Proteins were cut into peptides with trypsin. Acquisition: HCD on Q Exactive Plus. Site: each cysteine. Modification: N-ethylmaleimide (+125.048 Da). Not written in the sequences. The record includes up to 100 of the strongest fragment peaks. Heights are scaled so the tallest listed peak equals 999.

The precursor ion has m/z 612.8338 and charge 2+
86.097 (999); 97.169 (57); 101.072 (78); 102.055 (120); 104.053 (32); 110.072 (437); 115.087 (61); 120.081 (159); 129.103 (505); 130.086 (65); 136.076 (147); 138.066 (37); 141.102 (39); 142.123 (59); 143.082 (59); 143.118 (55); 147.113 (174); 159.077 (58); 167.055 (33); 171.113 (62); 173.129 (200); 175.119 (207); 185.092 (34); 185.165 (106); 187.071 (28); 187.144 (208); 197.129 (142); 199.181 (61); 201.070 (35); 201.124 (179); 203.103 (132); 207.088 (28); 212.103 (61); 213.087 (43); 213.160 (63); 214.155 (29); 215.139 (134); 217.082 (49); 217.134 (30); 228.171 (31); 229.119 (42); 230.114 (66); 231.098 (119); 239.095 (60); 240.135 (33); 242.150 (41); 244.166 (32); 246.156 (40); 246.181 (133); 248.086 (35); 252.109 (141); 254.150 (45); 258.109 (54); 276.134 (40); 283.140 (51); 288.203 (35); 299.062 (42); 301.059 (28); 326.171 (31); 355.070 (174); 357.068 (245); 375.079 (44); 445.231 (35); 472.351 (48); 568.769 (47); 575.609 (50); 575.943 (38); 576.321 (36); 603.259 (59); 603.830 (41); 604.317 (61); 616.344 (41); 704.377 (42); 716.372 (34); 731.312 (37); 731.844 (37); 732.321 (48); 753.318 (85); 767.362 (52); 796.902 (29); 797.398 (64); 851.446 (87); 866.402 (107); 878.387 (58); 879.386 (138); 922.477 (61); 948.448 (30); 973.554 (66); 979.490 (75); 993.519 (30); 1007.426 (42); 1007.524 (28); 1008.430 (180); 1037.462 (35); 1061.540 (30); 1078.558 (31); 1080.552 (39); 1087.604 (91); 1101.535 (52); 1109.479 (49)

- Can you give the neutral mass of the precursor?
  It comes to 1223.653 Da, via (m/z − 1.00728) × 2.

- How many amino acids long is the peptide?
  Peptide length = 11 residues.

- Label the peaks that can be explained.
  147.11: y_1 | 246.18: y_2 | 472.35: y_4 | 973.55: y_9 | 1087.60: y_10 | 252.11: b_2 | 753.32: b_7 | 866.40: b_8 | 979.49: b_9 | 1078.56: b_10 | 129.10: y_1-H2O | 130.09: y_1-NH3 | 228.17: y_2-H2O | 603.83: precursor-H2O(2+) | 604.32: precursor-NH3(2+) | 86.10: immonium L/I | 110.07: immonium H

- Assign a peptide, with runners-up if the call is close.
  - HNSADLDLIVK	99%

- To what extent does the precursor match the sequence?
  We calculate m/z 612.8328, so the error is +1.7 ppm.